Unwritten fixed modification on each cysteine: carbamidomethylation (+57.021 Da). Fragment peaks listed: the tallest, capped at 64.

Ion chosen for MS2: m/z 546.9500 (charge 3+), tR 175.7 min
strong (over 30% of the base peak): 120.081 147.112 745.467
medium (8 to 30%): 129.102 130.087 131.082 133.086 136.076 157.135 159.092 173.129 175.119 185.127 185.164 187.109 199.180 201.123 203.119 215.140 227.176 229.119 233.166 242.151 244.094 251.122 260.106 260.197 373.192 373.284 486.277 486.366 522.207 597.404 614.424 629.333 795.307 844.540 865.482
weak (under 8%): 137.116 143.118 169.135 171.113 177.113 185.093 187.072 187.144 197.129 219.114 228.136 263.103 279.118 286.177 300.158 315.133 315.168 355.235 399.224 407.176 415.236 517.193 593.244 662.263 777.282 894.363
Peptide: FMQDASDVMQLLLK
Confidence: 65%
Other contenders: FMQDASNVMQLLLK at M+1, 15%; FMQDASN(+0.98)VMQLLLK, 10%
Neutral mass: 1637.828 Da
Fragment annotation, assuming the first:
immonium F	120.08
y6	745.47
y1	147.11
y2	260.20
y5	614.42
y1-18	129.10
int(MQL)	373.19
int(LL-28)	199.18
int(MQ)	260.11
y4	486.37
a2	251.12
int(QD)	244.09
int(LL)	227.18
y5-17	597.40
y1-17	130.09
b4	522.21
b7	795.31
y3	373.28
y7	844.54
int(MQLL)	486.28
int(QL)	242.15
y3^2	187.14
int(DA)	187.07
int(QLL)	355.24
b7-18	777.28
b3	407.18
int(QDA)	315.13
b2	279.12
b5	593.24
b8	894.36
b6-18	662.26

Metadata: Species: Homo sapiens. Sample conditions: material: cells. Enzyme: trypsin. Ion dissociation was performed by HCD.